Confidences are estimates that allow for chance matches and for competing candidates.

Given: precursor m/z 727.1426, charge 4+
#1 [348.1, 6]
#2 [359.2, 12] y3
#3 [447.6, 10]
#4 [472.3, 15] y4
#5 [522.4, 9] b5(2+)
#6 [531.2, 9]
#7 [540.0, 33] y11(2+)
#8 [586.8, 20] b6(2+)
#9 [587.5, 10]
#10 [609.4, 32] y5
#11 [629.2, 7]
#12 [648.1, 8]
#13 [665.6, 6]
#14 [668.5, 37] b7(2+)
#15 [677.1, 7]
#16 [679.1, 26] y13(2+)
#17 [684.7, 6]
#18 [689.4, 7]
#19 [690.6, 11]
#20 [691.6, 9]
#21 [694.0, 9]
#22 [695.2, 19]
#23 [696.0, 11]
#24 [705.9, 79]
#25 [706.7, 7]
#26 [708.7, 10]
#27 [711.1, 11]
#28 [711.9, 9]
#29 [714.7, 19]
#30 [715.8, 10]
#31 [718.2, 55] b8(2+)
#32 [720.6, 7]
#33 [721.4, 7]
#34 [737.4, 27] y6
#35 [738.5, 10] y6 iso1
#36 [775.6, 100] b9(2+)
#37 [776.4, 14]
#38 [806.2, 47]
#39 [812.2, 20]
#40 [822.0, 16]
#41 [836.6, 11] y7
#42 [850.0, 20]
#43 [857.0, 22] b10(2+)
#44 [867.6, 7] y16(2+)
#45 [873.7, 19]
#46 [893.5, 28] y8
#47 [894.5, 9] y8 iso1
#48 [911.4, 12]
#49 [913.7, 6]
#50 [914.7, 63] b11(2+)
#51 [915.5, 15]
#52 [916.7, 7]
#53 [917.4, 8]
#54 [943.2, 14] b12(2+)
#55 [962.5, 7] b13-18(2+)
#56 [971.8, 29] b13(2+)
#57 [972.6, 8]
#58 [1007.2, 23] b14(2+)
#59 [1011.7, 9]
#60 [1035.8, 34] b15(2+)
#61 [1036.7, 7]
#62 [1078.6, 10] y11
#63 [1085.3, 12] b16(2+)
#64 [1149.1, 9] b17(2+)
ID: [TMT6plex]-K[TMT6plex]SQIQEYVDYN[Deamidated]GGAGVQHIALR
Certainty: 98%
Precursor mass error: -3.0 ppm
Matched intensity: 56%
Cleavages seen: 15 of 21
Source protein: 4-hydroxyphenylpyruvate dioxygenase (Hpd, P32755)
Taxon: Rattus norvegicus
Measured neutral mass: 2904.541 Da
Residues whose order the peaks leave open: K1-Q5, A20-R22

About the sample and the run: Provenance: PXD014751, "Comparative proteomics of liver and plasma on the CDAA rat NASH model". This sample is of Rattus norvegicus origin. Proteolysis was carried out with trypsin. MS instrument: Orbitrap Fusion Lumos | fragmentation: CID. MS2 resolution: low (0.5 m/z tolerance).